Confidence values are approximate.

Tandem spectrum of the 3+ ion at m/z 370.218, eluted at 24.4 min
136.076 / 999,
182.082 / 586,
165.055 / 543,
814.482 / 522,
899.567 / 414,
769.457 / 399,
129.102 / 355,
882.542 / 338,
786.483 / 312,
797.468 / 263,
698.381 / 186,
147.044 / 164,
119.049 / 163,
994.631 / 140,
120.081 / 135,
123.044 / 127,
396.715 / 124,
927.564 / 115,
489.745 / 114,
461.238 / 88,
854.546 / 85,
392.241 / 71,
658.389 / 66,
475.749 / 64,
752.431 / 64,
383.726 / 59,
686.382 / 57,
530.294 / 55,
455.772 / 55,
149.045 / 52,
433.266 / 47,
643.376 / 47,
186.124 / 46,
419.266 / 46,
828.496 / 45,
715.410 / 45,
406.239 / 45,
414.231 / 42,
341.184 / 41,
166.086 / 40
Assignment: KKSKENVLY
Assignment confidence: high, 99%
Chemical formula: C50H85N13O15 | Explained intensity: 50% | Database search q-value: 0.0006 | Protein match: 26S proteasome regulatory subunit 4 (PSMC1, P62191) | Species: Homo sapiens | Order not fixed by the main ion series: S3-N6
Fragment ions:
136.076 / 999 [immonium Y],
182.082 / 586 [y1],
165.055 / 543 [none],
814.482 / 522 [b7],
899.567 / 414 [a8],
769.457 / 399 [none],
129.102 / 355 [b2(2+)],
882.542 / 338 [none],
786.483 / 312 [a7],
797.468 / 263 [none],
698.381 / 186 [b6-NH3],
147.044 / 164 [none],
119.049 / 163 [none],
994.631 / 140 [none],
120.081 / 135 [none],
123.044 / 127 [none],
396.715 / 124 [none],
927.564 / 115 [b8],
489.745 / 114 [none],
461.238 / 88 [none],
854.546 / 85 [none],
392.241 / 71 [none],
658.389 / 66 [none],
475.749 / 64 [none],
752.431 / 64 [none],
383.726 / 59 [none],
686.382 / 57 [none],
530.294 / 55 [none],
455.772 / 55 [b8-NH3(2+)],
149.045 / 52 [none],
433.266 / 47 [none],
643.376 / 47 [none],
186.124 / 46 [none],
419.266 / 46 [none],
828.496 / 45 [none],
715.410 / 45 [b6],
406.239 / 45 [none],
414.231 / 42 [none],
341.184 / 41 [none],
166.086 / 40 [none]

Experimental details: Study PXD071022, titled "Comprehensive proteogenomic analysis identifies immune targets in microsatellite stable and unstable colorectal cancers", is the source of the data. The sample was obtained from Homo sapiens. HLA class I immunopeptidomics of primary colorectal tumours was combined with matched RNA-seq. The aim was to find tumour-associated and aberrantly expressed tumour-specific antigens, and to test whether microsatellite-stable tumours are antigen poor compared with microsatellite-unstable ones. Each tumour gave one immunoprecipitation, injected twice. Was there a digestion step? No, the peptides were measured without protease treatment. The instrument used was Orbitrap Ascend.